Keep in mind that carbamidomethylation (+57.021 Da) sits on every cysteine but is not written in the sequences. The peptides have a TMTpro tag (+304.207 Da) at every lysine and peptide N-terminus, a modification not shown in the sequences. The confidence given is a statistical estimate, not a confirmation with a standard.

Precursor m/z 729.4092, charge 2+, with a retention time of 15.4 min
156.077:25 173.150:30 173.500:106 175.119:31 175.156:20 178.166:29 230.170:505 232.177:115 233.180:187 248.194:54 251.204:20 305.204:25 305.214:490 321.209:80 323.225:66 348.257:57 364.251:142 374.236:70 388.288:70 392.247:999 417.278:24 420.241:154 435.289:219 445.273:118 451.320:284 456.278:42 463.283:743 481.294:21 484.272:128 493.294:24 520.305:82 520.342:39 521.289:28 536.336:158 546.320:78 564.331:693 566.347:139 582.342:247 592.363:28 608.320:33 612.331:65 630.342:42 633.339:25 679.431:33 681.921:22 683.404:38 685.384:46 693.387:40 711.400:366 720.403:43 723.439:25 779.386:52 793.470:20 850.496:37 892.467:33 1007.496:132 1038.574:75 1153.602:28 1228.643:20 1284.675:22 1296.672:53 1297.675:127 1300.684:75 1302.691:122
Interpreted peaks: 451.320 [y1], 566.347 [y2], 679.431 [y3], 793.470 [y4], 850.496 [y5], 1038.574 [y7], 420.241 [b1], 521.289 [b2], 608.320 [b3], 779.386 [b5], 892.467 [b6], 1007.496 [b7], 392.247 [a1], 493.294 [a2], 720.403 [p-H2O^2], 305.214 [whole tag]
Proposed sequence: DTSGNLDK
Certainty: 99%
Modifications: only the fixed ones | Mass error: +1.4 ppm | Matched intensity: 32% | Bonds covered: 7 of 7 | Species: Rattus norvegicus

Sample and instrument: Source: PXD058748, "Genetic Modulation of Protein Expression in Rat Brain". The sample derives from Rattus norvegicus. The sample: material: whole brain. Cleavage enzyme: trypsin. How were the spectra acquired? On Orbitrap Fusion, using HCD.